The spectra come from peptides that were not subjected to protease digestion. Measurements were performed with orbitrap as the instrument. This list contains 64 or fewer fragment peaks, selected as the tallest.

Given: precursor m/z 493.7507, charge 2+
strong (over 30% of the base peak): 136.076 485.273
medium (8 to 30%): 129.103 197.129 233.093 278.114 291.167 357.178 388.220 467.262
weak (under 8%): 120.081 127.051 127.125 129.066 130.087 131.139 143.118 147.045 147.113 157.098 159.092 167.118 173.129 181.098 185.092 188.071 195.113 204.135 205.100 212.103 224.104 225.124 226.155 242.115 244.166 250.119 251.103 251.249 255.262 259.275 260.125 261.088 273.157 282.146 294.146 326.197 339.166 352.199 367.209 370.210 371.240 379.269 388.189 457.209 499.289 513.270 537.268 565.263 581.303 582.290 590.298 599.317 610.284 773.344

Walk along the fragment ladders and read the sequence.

The neutral mass is 985.487 Da for the 2+ precursor at m/z 493.7507.

y series, C-terminal residue first, counted from water plus a proton (19.018):
y1 147.113: +128.095 = K
y2 204.135: +57.022 = G
y3 291.167: +87.032 = S
y4 388.220: +97.053 = P
y5 485.273: +97.053 = P
y6 599.317: +114.044 = N
Remainder from the last y ion to MH+: 387.18 = an unread stretch

b series, reading in from the N-terminus, initial value a proton (1.007):
b? 225.124: +224.117 = an unread stretch
b? 388.189: +163.065 = Y

These steps get as far as [gap 224.117]YNPPSGK, leaving the gaps open.

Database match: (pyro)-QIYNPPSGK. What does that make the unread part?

Gap 224.117 -> (pyro)-QI (224.116)
Peptide mass: 985.487 Da (calculated).

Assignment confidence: high, 99%
What each peak is:
y1 147.113
y2 204.135
y3 291.167
y4 388.220
y5 485.273
y6 599.317
b2 225.124
b3 388.189
y1-H2O 129.103
y1-NH3 130.087
y3-H2O 273.157
y4-H2O 370.210
y5-H2O 467.262
y6-H2O 581.303
y6-NH3 582.290
a2 197.129
internal PS-CO 157.098
internal PP-CO 167.118
internal PS 185.092
internal PP 195.113
internal NP 212.103
internal PSG-H2O 224.104
internal PSG 242.115
internal YN-CO 250.119
internal YN 278.114
internal PPS 282.146
internal PPSG 339.166
immonium Y 136.076